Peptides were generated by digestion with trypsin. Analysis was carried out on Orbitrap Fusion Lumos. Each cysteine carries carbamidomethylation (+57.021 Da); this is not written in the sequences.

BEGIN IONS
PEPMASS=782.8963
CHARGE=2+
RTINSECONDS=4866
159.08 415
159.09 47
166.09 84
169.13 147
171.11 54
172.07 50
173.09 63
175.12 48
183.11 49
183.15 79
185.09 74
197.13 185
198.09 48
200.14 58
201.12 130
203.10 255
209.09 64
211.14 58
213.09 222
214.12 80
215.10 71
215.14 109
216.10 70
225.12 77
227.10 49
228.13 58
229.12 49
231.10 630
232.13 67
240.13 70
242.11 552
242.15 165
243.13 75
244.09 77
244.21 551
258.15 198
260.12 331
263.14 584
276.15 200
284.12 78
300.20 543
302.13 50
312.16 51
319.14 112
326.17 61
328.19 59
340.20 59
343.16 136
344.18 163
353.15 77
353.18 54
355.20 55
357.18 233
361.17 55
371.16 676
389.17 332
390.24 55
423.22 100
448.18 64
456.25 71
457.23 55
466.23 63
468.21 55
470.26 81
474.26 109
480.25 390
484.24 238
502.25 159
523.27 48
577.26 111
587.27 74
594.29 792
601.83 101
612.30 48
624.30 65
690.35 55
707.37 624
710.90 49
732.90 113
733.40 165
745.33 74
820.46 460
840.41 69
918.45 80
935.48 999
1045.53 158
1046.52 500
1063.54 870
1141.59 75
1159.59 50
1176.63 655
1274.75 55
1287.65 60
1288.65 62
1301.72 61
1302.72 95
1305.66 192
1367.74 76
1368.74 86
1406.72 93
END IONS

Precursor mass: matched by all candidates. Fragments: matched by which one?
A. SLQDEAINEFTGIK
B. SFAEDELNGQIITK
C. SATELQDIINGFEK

Chosen: C (SATELQDIINGFEK). b and y ions with a match: 1 for A, 0 for B and 16 for C.

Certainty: firm
Explained peaks:
- y2, 276.15
- y3, 423.22
- y4, 480.25
- y5, 594.29
- y6, 707.37
- y7, 820.46
- y8, 935.48
- y9, 1063.54
- y10, 1176.63
- y11, 1305.66
- y12, 1406.72
- b2, 159.08
- b3, 260.12
- b4, 389.17
- b5, 502.25
- b7, 745.33
- y2-H2O, 258.15
- y5-NH3, 577.26
- y6-NH3, 690.35
- y8-NH3, 918.45
- y9-H2O, 1045.53
- y9-NH3, 1046.52
- y9-H2O++, 523.27
- y10-NH3, 1159.59
- y11-H2O, 1287.65
- b3-H2O, 242.11
- b4-H2O, 371.16
- b5-H2O, 484.24
- b6-H2O, 612.30
- b8-H2O, 840.41
- a3, 232.13
- a4, 361.17
- a5, 474.26
- internal NG, 172.07
- internal AT, 173.09
- internal IN-CO, 200.14
- internal DI-CO, 201.12
- internal TE-CO, 203.10
- internal TE-H2O, 213.09
- internal EL-CO, 215.14
- internal QD-CO, 216.10
- internal EL-H2O, 225.12
- internal IN, 228.13
- internal DI, 229.12
- internal TE, 231.10
- internal LQ, 242.15
- internal EL, 243.13
- internal QD, 244.09
- internal ATE-H2O, 284.12
- internal ATE, 302.13
- internal NGF, 319.14
- internal TEL-H2O, 326.17
- internal TEL, 344.18
- internal LQD, 357.18
- internal NGFE, 448.18
- internal DIIN, 456.25
- internal LQDI, 470.26
- y11-H2O isotope, 1288.65